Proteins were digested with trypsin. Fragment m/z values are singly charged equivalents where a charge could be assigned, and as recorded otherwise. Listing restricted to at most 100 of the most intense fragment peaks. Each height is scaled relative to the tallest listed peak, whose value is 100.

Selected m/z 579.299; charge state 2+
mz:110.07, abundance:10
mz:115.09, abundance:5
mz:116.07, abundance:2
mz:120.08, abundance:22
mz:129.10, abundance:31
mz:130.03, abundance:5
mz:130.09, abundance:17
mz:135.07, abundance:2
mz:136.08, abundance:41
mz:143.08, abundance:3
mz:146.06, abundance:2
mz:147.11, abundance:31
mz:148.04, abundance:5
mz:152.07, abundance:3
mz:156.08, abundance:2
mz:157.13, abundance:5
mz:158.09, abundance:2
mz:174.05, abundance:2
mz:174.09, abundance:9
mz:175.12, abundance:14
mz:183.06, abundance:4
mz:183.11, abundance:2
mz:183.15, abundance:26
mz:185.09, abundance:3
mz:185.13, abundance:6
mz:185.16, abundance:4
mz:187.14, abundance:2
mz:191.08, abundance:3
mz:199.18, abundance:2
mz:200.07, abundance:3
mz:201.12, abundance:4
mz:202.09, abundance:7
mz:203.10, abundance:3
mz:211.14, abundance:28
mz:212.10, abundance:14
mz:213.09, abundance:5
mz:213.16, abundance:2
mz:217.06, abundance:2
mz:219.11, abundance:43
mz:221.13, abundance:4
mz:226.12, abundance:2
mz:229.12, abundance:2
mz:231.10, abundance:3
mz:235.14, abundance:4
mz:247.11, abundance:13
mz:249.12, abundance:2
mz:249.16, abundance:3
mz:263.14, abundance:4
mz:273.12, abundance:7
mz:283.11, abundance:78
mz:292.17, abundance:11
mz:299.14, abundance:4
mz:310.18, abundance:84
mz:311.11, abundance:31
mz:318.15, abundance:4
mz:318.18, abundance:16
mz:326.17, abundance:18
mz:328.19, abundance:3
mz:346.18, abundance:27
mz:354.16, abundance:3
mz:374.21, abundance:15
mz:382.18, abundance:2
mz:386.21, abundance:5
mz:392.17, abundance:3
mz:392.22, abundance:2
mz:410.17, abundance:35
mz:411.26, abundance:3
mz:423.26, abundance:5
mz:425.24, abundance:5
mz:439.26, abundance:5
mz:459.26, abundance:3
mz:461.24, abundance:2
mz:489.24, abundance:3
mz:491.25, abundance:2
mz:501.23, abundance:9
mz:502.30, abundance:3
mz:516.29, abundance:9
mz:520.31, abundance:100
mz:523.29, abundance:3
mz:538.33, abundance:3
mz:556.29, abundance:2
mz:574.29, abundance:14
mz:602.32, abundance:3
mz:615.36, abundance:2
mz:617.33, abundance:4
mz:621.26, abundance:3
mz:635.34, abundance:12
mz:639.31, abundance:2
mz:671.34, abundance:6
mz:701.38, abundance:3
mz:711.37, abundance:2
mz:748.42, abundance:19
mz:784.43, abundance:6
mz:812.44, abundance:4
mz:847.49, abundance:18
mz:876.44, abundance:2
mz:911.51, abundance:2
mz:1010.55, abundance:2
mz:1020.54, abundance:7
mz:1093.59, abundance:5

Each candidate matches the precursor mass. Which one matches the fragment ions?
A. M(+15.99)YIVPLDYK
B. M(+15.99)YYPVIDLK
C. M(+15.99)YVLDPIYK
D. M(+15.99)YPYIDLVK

M(+15.99)YVLDPIYK, candidate C.

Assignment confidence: confident, 99%
Assignments: 147.11 [y1]; 310.18 [y2]; 423.26 [y3]; 520.31 [y4]; 635.34 [y5]; 748.42 [y6]; 847.49 [y7]; 1010.55 [y8]; 311.11 [b2]; 410.17 [b3]; 129.10 [y1-H2O]; 130.09 [y1-NH3]; 292.17 [y2-H2O]; 502.30 [y4-H2O]; 617.33 [y5-H2O]; 247.11 [b2-CH4SO]; 346.18 [b3-CH4SO]; 392.17 [b3-H2O]; 459.26 [b4-CH4SO]; 574.29 [b5-CH4SO]; 671.34 [b6-CH4SO]; 784.43 [b7-CH4SO]; 283.11 [a2]; 382.18 [a3]; 183.15 [int(PI-CO)]; 185.09 [int(DP-CO)]; 185.16 [int(VL-CO)]; 201.12 [int(LD-CO)]; 211.14 [int(PI)]; 213.09 [int(DP)]; 213.16 [int(VL)]; 229.12 [int(LD)]; 235.14 [int(YV-CO)]; 263.14 [int(YV)]; 326.17 [int(LDP)]; 328.19 [int(VLD)]; 374.21 [int(PIY)]; 425.24 [int(VLDP)]; 439.26 [int(LDPI)]; 489.24 [int(DPIY)]; 491.25 [int(YVLD)]; 136.08 [imm Y]